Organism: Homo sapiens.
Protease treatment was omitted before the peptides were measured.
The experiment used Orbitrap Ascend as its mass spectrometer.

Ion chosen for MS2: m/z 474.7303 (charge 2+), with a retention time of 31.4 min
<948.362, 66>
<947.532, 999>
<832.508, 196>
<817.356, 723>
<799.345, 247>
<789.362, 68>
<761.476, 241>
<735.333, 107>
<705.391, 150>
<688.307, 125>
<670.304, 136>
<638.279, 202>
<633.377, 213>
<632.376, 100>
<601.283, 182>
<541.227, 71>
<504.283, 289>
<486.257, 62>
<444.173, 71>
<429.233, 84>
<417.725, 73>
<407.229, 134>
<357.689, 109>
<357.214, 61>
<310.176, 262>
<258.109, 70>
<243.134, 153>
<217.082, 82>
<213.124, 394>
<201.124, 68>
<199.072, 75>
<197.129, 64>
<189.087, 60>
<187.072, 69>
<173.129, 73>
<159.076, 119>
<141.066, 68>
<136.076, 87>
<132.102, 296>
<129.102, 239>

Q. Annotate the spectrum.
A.
  132.10 y1
  357.21 b3
  486.26 b4
  601.28 b5
  688.31 b6
  817.36 b7
  243.13 y2-H2O
  670.30 b6-H2O
  799.35 b7-H2O
  789.36 a7

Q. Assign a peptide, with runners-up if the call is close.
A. KEVEDSEL
Est. probability: 99%
Probable co-eluting peptide: GEQEPPPPP [z=2] - b2 187.07, y2 213.12, y3 310.18, y4 407.23, b4 444.17, y5 504.28, b5 541.23, b6 638.28, b7 735.33